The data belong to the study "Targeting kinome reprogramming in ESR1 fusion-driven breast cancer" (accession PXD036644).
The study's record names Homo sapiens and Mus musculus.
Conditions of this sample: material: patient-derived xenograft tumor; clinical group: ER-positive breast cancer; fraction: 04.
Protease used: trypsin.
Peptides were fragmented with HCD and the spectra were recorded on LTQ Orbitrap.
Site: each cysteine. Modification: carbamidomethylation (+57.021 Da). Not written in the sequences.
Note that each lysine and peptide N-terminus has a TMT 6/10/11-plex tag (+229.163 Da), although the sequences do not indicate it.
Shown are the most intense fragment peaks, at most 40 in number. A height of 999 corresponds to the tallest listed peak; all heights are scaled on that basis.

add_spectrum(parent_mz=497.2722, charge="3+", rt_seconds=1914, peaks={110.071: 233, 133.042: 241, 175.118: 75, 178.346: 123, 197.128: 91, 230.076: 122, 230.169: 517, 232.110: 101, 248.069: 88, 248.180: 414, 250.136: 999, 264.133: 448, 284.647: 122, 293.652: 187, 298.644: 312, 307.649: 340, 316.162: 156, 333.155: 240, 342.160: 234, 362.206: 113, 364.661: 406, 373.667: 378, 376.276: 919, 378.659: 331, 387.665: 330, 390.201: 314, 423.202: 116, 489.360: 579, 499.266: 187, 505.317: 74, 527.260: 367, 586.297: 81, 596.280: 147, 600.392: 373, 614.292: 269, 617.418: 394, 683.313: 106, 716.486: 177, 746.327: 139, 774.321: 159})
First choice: CHSCVQIK - 99%
Formula: C57[13C]8H110N16[15N]2O17S2
Calculated monoisotopic mass: 1488.7947 Da
Explained intensity: 64%
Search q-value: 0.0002
Order taken from the database: none
Annotated peaks:
110.071	H immonium
133.042	C(cam) immonium
230.169	cleaved tag
248.069	internal SC
264.133	b2^2
298.644	b3-18^2
307.649	b3^2
362.206	a1
376.276	y1
378.659	b4-18^2
387.665	b4^2
390.201	b1
489.360	y2
499.266	a2
527.260	b2
586.297	a3
596.280	b3-18
600.392	y3-17
614.292	b3
617.418	y3
716.486	y4
746.327	a4
774.321	b4